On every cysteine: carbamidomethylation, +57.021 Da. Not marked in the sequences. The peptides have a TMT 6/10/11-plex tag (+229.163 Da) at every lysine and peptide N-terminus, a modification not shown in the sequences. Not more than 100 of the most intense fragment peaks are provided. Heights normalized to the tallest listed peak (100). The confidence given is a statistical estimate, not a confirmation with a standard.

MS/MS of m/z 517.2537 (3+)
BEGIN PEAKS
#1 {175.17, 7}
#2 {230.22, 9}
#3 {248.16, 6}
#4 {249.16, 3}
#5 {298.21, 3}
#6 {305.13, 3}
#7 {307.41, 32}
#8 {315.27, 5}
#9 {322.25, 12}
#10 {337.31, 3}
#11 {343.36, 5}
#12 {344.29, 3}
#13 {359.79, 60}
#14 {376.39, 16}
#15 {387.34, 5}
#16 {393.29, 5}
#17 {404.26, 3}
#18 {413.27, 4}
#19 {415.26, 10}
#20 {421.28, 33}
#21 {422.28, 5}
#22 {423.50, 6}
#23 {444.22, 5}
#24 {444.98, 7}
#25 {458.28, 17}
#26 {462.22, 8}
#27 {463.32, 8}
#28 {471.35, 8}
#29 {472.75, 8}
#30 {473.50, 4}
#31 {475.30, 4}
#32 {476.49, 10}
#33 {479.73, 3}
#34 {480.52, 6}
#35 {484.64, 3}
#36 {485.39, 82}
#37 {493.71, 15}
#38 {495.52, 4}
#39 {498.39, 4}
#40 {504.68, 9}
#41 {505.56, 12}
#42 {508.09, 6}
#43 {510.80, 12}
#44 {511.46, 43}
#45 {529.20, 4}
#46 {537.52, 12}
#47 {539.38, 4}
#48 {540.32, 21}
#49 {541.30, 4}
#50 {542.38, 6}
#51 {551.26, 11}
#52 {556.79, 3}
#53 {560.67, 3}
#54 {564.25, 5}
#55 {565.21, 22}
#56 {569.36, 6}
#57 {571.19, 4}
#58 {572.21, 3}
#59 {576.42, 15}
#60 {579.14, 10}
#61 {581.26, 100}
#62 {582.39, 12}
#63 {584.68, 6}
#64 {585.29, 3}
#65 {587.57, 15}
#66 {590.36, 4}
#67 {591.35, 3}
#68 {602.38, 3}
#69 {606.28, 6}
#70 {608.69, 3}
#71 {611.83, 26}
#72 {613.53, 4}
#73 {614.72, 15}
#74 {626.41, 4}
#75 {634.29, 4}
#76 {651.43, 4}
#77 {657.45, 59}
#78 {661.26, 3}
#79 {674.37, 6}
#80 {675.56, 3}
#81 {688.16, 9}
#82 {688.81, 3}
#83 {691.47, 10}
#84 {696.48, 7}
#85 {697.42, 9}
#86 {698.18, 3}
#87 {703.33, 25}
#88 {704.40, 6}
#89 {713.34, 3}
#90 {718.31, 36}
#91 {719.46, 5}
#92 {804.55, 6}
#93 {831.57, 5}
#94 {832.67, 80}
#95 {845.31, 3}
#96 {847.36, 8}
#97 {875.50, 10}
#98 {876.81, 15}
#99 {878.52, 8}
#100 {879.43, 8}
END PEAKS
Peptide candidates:
- YFYEHCVFR 0.99
Molecular formula: C71[13C]4H101N16[15N]O17S | Monoisotopic mass: 1548.7387 Da | Precursor mass error: +0.4 ppm | Bond coverage: 8 of 8 | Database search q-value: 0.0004 | Protein's organism: Paratrimastix pyriformis | Stretches of unproven order: none
Peak assignments:
m/z 581.26: y(4)
m/z 485.39: b(5)^2
m/z 359.79: y(5)^2
m/z 511.46: precursor-H2O^3
m/z 718.31: y(5)
m/z 421.28: y(3)
m/z 703.33: b(3)
m/z 565.21: b(6)^2
m/z 540.32: b(2)
m/z 614.72: b(7)^2
m/z 582.39: y(4) M+1
m/z 322.25: y(2)
m/z 476.49: b(5)-H2O^2
m/z 579.14: y(8)^2
m/z 415.26: y(6)-H2O^2
m/z 847.36: y(6)
m/z 175.17: y(1)
m/z 704.40: b(3) M+1
m/z 393.29: b(1)
m/z 719.46: y(5) M+1
m/z 422.28: y(3) M+1
m/z 541.30: b(2) M+1

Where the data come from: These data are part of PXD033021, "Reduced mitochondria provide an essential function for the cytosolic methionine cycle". organism=Paratrimastix pyriformis. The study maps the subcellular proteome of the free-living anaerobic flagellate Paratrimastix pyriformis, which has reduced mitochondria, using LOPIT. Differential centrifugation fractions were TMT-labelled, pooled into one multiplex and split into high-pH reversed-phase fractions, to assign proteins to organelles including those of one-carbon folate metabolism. Conditions of this sample: material: cells; tmt channels: differential centrifugation subcellular fractions (LOPIT). The sample was digested using trypsin. The measurements used Orbitrap Fusion as the mass spectrometer and CID for fragmentation. Fragment masses are of low resolution, good to about 0.5 m/z.